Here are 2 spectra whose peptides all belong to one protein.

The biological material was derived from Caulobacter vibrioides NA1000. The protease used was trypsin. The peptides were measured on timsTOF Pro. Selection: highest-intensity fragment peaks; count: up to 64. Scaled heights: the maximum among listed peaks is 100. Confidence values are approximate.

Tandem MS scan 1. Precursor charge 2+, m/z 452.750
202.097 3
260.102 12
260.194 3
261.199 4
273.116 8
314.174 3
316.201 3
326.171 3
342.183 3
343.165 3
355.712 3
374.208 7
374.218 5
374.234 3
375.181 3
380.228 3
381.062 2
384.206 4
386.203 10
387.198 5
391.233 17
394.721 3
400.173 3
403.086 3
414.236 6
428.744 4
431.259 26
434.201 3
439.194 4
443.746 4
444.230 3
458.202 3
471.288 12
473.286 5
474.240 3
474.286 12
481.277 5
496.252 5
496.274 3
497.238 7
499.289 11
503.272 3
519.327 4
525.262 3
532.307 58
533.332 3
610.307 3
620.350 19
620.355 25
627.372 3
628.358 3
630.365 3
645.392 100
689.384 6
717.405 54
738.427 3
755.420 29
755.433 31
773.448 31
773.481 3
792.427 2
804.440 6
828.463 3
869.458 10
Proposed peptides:
1. MQITGNLK, 0.99
Explained peaks: 260.10 b2 | 260.19 y2 | 273.12 internal TGN | 374.23 y3 | 386.20 internal ITGN | 414.24 y4-NH3 | 431.26 y4 | 443.75 precursor-H2O 2+ | 444.23 precursor-NH3 2+ | 474.24 b4 | 532.31 y5 | 627.37 y6-H2O | 628.36 y6-NH3 | 645.39 y6 | 755.43 y7-H2O | 773.45 y7

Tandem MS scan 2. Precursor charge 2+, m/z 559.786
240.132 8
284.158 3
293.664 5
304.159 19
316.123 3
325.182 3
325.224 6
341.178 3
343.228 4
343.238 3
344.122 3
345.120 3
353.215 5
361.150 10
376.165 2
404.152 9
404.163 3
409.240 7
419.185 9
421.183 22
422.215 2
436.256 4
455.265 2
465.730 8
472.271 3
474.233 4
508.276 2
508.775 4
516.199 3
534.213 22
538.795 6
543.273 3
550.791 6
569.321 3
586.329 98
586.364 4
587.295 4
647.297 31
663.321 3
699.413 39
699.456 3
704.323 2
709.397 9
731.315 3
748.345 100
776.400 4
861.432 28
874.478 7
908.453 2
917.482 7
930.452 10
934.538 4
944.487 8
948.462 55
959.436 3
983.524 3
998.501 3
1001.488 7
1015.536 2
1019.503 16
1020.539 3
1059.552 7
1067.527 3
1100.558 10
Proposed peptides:
1. VASITIDDER, 0.99
Explained peaks: 240.13 b3-H2O | 304.16 y2 | 353.22 b4-H2O | 419.19 y3 | 422.22 y7-H2O 2+ | 465.73 y8-H2O 2+ | 472.27 b5 | 516.20 y4-H2O | 534.21 y4 | 550.79 precursor-H2O 2+ | 647.30 y5 | 731.32 y6-NH3 | 748.35 y6 | 861.43 y7 | 930.45 y8-H2O | 948.46 y8 | 1001.49 y9-H2O | 1019.50 y9

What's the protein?
Lon protease (lon, B8GX12).

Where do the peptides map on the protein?
VASITIDDER (560-569), MQITGNLK (619-626).

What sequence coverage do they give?
A total of 18 of 799 residues (2%).